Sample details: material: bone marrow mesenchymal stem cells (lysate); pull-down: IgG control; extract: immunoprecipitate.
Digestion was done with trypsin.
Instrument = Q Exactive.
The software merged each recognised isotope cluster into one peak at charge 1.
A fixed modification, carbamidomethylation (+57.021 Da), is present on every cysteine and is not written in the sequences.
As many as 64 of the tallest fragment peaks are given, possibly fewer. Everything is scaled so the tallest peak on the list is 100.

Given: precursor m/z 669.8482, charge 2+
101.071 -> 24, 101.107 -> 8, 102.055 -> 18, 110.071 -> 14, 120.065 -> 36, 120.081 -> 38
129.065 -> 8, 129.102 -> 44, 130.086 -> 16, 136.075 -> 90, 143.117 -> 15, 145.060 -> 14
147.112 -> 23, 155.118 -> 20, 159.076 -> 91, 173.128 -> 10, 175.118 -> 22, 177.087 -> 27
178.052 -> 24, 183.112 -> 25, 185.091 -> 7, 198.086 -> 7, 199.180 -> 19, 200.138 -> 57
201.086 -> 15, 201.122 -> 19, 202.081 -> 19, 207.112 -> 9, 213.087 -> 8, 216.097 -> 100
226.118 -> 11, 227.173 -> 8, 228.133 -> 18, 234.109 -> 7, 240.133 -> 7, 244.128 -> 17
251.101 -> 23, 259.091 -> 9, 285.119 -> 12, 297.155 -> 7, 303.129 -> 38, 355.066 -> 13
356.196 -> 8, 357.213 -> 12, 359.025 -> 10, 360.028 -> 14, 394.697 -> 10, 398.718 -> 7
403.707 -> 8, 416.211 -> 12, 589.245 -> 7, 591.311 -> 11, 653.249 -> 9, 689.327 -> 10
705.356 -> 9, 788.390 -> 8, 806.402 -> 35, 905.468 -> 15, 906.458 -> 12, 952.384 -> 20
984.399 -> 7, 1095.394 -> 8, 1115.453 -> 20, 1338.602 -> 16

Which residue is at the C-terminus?
Threonine [T].

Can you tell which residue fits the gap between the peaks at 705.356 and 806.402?
The gap amounts to 101.046; the matching residue is threonine (T) at residue mass 101.048.

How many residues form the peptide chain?
Its length is 13 residues.

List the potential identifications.
1. KDLYANTVLSGGT: very high, 99%

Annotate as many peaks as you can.
y1 at 120.065; y2 at 177.087; y3 at 234.109; b2 at 244.128; b3 at 357.213; b5 at 591.311; b6 at 705.356; b7 at 806.402; b7^2 at 403.707; b8 at 905.468; y1-H2O at 102.055; y2-H2O at 159.076; y3-H2O at 216.097; y4-H2O at 303.129; y5-H2O at 416.211; b2-H2O at 226.118; b7-H2O at 788.390; b7-H2O^2 at 394.697; a1 at 101.107; int(SG) at 145.060; int(TV-CO) at 173.128; int(TV-H2O) at 183.112; int(TV) at 201.122; int(SGG) at 202.081; imm Y at 136.075

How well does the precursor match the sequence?
Computed m/z 669.8486, giving -0.6 ppm error.

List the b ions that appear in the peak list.
b2, b3, b5, b6, b7 and b8.